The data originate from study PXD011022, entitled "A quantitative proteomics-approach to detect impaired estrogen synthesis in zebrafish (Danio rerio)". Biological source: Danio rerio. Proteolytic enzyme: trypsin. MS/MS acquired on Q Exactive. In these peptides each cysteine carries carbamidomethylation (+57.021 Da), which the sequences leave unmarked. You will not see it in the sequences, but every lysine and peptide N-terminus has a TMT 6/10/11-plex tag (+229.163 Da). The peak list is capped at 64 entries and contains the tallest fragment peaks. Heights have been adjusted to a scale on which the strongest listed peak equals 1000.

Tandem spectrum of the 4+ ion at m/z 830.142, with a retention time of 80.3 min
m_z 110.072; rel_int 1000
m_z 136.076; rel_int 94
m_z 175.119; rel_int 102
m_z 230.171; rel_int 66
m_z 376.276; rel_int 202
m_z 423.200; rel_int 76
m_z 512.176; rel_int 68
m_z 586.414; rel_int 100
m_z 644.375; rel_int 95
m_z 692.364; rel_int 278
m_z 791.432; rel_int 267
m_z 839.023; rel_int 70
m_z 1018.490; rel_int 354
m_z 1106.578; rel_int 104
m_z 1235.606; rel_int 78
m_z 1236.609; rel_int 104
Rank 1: FWEVISDEHGIDPTGSYHGDSDLQLDR, 90%
PTMs: only the fixed ones
Monoisotopic mass: 3316.5476 Da
Explained intensity: 80%
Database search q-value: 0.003
Neutral mass: 3316.539 Da
Order taken from the database: F1-E3, I5-D7, E8-H18, G19-D22, L23-D26
Ions assigned: immonium H at 110.072, immonium Y at 136.076, y_1 at 175.119, whole tag at 230.171, int(HGID) at 423.200, y_5 at 644.375, b_3 at 692.364, b_4 at 791.432, y_9 at 1018.490, b_7 at 1106.578